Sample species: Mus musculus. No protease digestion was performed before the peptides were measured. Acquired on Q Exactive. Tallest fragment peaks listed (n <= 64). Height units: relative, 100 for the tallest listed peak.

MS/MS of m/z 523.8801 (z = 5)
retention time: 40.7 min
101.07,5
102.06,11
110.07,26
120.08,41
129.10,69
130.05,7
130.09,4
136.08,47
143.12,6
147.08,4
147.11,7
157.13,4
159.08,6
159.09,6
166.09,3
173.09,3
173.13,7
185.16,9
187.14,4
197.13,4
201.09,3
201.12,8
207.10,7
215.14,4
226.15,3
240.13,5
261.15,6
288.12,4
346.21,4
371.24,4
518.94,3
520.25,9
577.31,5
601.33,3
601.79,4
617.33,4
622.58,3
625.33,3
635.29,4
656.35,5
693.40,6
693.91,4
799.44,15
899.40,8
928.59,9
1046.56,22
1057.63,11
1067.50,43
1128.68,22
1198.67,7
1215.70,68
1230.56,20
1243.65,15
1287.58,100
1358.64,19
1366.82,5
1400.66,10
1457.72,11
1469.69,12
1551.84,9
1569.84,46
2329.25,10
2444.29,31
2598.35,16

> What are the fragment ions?
imm Q 101.07, a1 102.06, imm H 110.07, imm F 120.08, y1-H2O 129.10, b1 130.05, y1-NH3 130.09, imm Y 136.08, y1 147.11, internal SA 159.08, internal AE-CO 173.09, internal LS-CO 173.13, internal AE 201.09, internal LS 201.12, b3 288.12, y3 346.21, internal KNK 371.24, b15+++ 520.25, b12-H2O++ 635.29, b8 899.40, y8 928.59, y9 1057.63, b10 1067.50, y10 1128.68, y11-NH3 1198.67, y11 1215.70, b11 1230.56, y23++ 1243.65, b12 1287.58, b13 1400.66, b14-H2O 1469.69

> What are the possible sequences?
[+42.0106]-SSAHFNRGPAYGLSAEVKNKLAQK, 98%